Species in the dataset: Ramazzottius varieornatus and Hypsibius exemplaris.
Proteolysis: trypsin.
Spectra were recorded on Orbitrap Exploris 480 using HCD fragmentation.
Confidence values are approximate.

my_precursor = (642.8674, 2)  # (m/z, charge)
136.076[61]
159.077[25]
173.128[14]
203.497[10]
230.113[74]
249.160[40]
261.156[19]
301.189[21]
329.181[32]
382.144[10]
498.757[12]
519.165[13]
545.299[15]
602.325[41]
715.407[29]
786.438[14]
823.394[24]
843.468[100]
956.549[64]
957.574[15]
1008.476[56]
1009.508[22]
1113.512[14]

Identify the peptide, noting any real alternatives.
TGAVLGALGGGAVGGK
P(correct): 99%

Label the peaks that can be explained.
y(11) at 843.47 | b(3) at 230.11 | y(12) at 956.55 | y(8) at 602.33 | b(4) at 329.18 | y(9) at 715.41 | b(2) at 159.08 | a(4) at 301.19 | y(3) at 261.16 | y(7) at 545.30 | y(10) at 786.44

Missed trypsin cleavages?
Missed cleavages: none.

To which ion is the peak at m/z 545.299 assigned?
The ion y(7) gives the peak at m/z 545.299; it corresponds to the last 7 residues (GGAVGGK), charge 1+.

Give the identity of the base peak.
mz=843.468; ion=y(11); description=the last 11 residues (GALGGGAVGGK), charge 1+

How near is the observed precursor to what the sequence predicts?
The computed m/z is 642.8672; the error is therefore +0.4 ppm.